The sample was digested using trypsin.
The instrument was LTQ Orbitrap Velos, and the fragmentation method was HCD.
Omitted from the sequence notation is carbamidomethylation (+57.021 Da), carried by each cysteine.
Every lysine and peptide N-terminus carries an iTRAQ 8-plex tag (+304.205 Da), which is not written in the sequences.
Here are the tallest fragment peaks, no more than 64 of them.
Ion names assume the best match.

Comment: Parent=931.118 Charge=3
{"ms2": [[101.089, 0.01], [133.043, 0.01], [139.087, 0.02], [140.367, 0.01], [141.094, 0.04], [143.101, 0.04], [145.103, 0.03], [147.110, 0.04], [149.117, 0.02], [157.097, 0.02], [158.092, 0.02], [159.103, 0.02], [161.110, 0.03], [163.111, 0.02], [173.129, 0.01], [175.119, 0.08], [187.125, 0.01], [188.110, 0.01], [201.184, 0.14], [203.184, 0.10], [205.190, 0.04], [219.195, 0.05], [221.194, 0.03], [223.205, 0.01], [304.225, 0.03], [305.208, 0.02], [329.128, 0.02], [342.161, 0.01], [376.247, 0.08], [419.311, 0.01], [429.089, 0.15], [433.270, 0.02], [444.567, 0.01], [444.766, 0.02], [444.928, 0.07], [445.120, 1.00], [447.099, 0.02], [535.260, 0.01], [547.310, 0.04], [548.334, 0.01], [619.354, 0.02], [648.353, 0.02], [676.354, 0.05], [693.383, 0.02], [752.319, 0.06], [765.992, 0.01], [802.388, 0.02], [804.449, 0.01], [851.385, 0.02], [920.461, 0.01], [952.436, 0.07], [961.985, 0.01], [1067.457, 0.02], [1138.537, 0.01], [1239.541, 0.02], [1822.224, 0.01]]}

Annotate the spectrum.
133.043  imm. C(cam)
158.092  y1-NH3
175.119  y1
305.208  cleaved tag
376.247  b1
433.270  b2
535.260  y4
547.310  b3
619.354  b6 2+
648.353  a4
676.354  b4
752.319  y6
851.385  y7
920.461  b12 2+
952.436  y8
961.985  b13-H2O 2+
1067.457  y9
1239.541  y11

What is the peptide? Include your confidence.
AGNEKEEGETADTVGCCSLR (firm, 99%)

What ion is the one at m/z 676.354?
m/z 676.354 corresponds to b4, i.e. the first 4 residues (AGNE), charge 1+.

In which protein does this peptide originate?
DNA topoisomerase 1 (Top1, Q9WUL0, Rattus norvegicus), residues 491 to 510 (shared; other genes: 1).

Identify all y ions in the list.
y1, y4, y6, y7, y8, y9 and y11.

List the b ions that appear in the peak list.
b1, b2, b3, b4, b6 and b12.